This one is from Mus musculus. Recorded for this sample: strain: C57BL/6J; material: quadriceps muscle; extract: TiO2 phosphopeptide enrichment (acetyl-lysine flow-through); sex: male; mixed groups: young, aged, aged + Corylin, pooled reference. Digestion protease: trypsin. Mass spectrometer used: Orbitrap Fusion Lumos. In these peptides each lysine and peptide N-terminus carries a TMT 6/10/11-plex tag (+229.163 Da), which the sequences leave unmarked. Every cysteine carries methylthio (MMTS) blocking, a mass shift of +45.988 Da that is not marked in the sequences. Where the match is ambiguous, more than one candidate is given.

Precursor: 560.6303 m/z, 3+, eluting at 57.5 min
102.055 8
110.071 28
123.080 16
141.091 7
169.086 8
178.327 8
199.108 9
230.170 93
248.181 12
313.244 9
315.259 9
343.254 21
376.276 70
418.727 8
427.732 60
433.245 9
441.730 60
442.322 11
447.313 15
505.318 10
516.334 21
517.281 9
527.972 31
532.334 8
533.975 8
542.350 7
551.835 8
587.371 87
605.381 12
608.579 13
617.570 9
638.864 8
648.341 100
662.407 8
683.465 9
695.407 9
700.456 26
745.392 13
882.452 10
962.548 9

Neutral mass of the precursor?
The value is 1678.869 Da, the product of (m/z − 1.00728) and 3.

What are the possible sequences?
1) LVCGPHIAS(+79.97)AK: 99%

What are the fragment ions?
110.071 is imm H; 230.170 is tag ion; 315.259 is a1; 343.254 is b1; 376.276 is y1; 441.730 is b6²⁺; 442.322 is b2; 447.313 is y2; 516.334 is y3-H3PO4; 527.972 is precursor-H3PO4³⁺; 587.371 is y4-H3PO4; 648.341 is b4; 700.456 is y5-H3PO4; 745.392 is b5; 882.452 is b6

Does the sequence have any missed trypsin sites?
None.

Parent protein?
Titin (Ttn, A2ASS6), residues 9617 to 9627.